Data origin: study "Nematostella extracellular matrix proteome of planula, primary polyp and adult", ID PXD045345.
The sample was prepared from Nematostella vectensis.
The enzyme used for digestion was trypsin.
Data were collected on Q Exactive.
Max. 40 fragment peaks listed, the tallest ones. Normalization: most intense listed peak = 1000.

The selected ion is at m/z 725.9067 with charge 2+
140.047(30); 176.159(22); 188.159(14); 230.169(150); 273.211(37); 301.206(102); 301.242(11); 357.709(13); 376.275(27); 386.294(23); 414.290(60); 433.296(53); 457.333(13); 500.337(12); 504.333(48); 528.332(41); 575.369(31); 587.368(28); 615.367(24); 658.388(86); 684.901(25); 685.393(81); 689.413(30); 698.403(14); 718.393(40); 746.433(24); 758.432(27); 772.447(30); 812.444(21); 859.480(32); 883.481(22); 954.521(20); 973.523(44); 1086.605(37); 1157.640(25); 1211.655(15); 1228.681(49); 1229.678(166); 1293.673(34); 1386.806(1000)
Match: (+229.16)-ALNSM(+15.99)NAAGK(+229.16) (confidence 99%)
Calculated monoisotopic mass: 1449.8015 Da | Backbone bonds with an ion: 9 of 9 | From protein: Uncharacterized protein (NEMVEDRAFT_v1g240580, A7RTJ6) | Organism: Nematostella vectensis | Precursor neutral mass: 1449.799 Da | Residues whose order the peaks leave open: none
Fragment ions: whole tag 230.169 | a1 273.211 | b1 301.206 | y1 376.275 | a2 386.294 | b2 414.290 | y2 433.296 | a3 500.337 | y3 504.333 | b3 528.332 | y4 575.369 | a4 587.368 | b4 615.367 | y5 689.413 | b5-CH4SO 698.403 | y6-CH4SO 772.447 | b6-CH4SO 812.444 | y7-CH4SO 859.480 | b7-CH4SO 883.481 | b8-CH4SO 954.521 | y8-CH4SO 973.523 | y9-CH4SO 1086.605